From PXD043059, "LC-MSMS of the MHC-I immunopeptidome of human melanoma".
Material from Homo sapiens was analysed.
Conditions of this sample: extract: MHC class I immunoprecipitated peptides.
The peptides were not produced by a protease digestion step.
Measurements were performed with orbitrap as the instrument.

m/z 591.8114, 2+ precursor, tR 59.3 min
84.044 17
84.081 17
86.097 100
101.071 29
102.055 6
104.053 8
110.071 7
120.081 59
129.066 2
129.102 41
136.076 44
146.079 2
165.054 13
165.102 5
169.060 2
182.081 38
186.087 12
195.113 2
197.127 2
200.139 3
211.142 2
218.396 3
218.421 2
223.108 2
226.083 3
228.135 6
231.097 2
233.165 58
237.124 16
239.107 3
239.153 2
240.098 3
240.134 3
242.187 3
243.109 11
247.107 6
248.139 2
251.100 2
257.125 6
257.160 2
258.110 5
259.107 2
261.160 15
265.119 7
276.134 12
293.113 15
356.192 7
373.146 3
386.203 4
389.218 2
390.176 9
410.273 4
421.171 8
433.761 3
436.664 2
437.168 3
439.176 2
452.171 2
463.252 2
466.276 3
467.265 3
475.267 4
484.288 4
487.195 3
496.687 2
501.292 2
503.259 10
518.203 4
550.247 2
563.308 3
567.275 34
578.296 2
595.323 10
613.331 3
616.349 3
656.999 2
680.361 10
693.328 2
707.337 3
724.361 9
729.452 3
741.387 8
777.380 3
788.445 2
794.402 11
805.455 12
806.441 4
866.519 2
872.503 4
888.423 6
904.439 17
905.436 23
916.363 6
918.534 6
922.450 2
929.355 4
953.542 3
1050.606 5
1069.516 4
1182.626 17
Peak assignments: y1 +Y (182.081) | y3 +QE (439.176) | y4 +K (567.275) | y5 +I (680.361) | y6 +N (794.402) | y7 +Q (922.450) | y8 +F (1069.516) | b2 +IF (261.160) | b3 +Q (389.218) | b4 +N (503.259) | b5 +I (616.349) | b7 +KQ (872.503) | y2-H2O (293.113) | y3-H2O (421.171) | y4-NH3 (550.247) | y6-NH3 (777.380) | y7-H2O (904.439) | y7-NH3 (905.436) | a2 (233.165) | a4 (475.267) | NI-CO internal (200.139) | NI internal (228.135) | QE-H2O internal (240.098) | IK internal (242.187) | QN internal (243.109) | FQ-CO internal (248.139) | KQ internal (257.160) | QE internal (258.110) | FQ internal (276.134) | QNI internal (356.192) | KQE internal (386.203) | FQN internal (390.176) | QNIK internal (484.288) | Imm-E-H2O (84.044) | Imm-K-NH3 (84.081) | Imm-L/I (86.097) | Imm-Q (101.071) | Imm-E (102.055) | Imm-F (120.081) | Imm-Y (136.076)
Possible identities:
- IFQNIKQEY 0.99
Formula: C55H83N13O16
Intensity explained: 67%
Cleavages seen: 8 of 8
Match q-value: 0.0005
Taxon: Homo sapiens
Measured neutral mass: 1181.608 Da
Residues the ladder does not order: none